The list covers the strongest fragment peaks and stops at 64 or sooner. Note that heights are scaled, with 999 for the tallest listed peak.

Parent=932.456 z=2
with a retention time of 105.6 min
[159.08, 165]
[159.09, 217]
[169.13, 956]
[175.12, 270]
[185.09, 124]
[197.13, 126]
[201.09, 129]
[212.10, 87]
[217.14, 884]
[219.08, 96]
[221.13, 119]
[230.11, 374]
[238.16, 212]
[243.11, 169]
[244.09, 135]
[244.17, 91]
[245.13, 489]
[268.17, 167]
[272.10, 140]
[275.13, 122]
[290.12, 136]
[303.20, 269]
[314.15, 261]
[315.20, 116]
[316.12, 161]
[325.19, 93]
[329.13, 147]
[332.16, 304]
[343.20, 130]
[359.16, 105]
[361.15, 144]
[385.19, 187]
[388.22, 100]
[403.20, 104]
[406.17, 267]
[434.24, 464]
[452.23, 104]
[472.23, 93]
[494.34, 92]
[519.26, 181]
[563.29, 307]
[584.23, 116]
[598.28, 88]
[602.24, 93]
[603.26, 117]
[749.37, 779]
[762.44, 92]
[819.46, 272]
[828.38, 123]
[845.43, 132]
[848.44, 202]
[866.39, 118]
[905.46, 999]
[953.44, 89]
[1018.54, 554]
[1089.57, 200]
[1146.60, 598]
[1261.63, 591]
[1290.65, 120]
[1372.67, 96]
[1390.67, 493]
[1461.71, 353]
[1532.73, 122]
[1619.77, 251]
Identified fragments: {"internal SA": 159.08, "imm W": 159.09, "internal AE": 201.09, "internal SAA-H2O": 212.10, "a2+": 217.14, "internal MS": 219.08, "internal SAA": 230.11, "internal DGA": 244.09, "b2+": 245.13, "internal MSA": 290.12, "y3+": 303.20, "b3-H2O+": 314.15, "b3+": 332.16, "internal SAAE": 359.16, "internal MSAA": 361.15, "b4-H2O+": 385.19, "b4+": 403.20, "y4+": 434.24, "y5+": 563.29, "y6+": 749.37, "y7+": 848.44, "y8+": 905.46, "y9+": 1018.54, "y10+": 1089.57, "y11+": 1146.60, "y12+": 1261.63, "y13-H2O+": 1372.67, "y13+": 1390.67, "y14+": 1461.71, "y15+": 1532.73, "y16+": 1619.77}
Interpretation: LMSAAEDGALGVWEMGVK
Confidence in the match: almost certain
Modifications: none
Calculated mass: 1862.8907 Da
Explained intensity: 65%
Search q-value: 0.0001
Organism: Bombyx mori
Observed mass: 1862.897 Da

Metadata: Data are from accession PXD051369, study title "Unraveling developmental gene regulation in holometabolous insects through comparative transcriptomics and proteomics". The sample under study is from Bombyx mori. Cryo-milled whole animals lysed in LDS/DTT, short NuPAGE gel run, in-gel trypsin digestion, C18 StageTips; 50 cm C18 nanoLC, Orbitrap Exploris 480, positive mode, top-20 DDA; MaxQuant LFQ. Sample details: material: whole animal; time: egg, freshly laid (white); stage: egg. Proteins were proteolysed with trypsin. Mass spectrometer: Orbitrap Exploris 480. Fragmentation method: HCD.